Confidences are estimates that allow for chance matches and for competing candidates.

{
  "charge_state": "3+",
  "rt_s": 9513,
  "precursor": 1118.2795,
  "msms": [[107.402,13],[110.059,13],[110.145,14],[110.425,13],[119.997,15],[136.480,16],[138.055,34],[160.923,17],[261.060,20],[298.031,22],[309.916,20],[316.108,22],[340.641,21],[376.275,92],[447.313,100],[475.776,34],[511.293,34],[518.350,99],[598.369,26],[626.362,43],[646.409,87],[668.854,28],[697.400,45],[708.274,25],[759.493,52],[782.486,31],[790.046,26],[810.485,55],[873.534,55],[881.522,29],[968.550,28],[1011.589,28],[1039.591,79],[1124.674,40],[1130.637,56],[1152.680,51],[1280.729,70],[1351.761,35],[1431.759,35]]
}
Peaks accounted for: 376.275 = y1 | 447.313 = y2 | 518.350 = y3 | 646.409 = y4 | 759.493 = y5 | 873.534 = y6 | 1130.637 = y8 | 1431.759 = y11 | 626.362 = b5 | 697.400 = b6 | 810.485 = b7 | 881.522 = b8 | 968.550 = b9 | 1039.591 = b10 | 1152.680 = b11 | 1280.729 = b12 | 1351.761 = b13 | 475.776 = b9-H2O^2+ | 511.293 = b10-H2O^2+ | 598.369 = a5 | 782.486 = a7 | 1011.589 = a10 | 1124.674 = a11
Peptide call: RQELVALASALQAQESLLSDVEQNLQAAK(+229.16)
P(correct): 0.99
Mods: a TMT 6/10/11-plex tag on K29
Molecular formula: C141[13C]4H247N40[15N]O49
Share of listed intensity explained: 79%
Bonds covered: 17 of 28
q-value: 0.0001
Source protein: Periplakin (PPL, A0ABI7WEE3)
Protein's organism: Felis catus
Neutral mass: 3351.817 Da
Residues whose order the peaks leave open: R1-V5, Q14-L18, S19-V21, E22-Q23

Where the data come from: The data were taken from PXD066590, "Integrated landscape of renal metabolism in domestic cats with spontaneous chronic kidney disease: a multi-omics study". This one is from Felis catus. Sample details: material: kidney medulla. Protease: trypsin. Acquired on Orbitrap Fusion Lumos.